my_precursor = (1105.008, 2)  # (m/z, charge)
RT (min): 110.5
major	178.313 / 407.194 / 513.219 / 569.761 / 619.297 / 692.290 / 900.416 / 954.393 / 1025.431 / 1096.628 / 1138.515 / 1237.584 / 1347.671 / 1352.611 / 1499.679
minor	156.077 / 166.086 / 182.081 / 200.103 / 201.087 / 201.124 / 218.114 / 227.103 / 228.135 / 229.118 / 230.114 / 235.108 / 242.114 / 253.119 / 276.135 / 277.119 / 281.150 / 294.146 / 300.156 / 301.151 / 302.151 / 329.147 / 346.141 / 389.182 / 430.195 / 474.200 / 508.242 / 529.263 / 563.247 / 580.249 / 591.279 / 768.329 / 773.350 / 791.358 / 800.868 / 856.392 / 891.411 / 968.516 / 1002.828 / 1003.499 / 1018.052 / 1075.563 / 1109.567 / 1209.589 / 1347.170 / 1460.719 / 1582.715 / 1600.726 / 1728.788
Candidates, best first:
- HAQQDSTGEALVN[+0.9840]FTQAEVY: confident, 99%
PTMs: deamidation on N13 | Molecular formula: C95H141N25O36 | Monoisotopic mass: 2207.9971 Da | Share of listed intensity explained: 61% | Bonds covered: 13 of 19 | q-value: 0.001 | Source protein: Chondroitin sulfate proteoglycan 4 (CSPG4, Q6UVK1) | Protein positions: 1633-1652 | Taxon: Homo sapiens | Measured neutral mass: 2208.001 Da
Ion assignments:
b12: 1237.58
b11: 1138.52
b10: 1025.43
b17(2+): 900.42
b13: 1352.61
b9: 954.39
b14: 1499.68
b11(2+): 569.76
b12(2+): 619.30
b10(2+): 513.22
y2: 281.15
int. TQ: 230.11
y1: 182.08
b15: 1600.73
int. QAE: 329.15
b5: 580.25
int. TQAE: 430.20
b15(2+): 800.87
int. EA: 201.09
b17-H2O(2+): 891.41
int. AEV: 300.16
b7: 768.33
int. EV-CO: 201.12
b15-H2O: 1582.72
int. EV: 229.12
y5-H2O: 591.28
b16: 1728.79
a12: 1209.59
int. TQA: 301.15
b16-NH3(2+): 856.39
int. AQ: 200.10

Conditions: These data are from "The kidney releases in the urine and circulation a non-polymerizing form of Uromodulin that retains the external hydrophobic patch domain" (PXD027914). The biological material was derived from Homo sapiens. The sample: method: Orbitrap Fusion Lumos, chymotrypsin digest, EThcD. The protease used was chymotrypsin. The fragments were produced by HCD.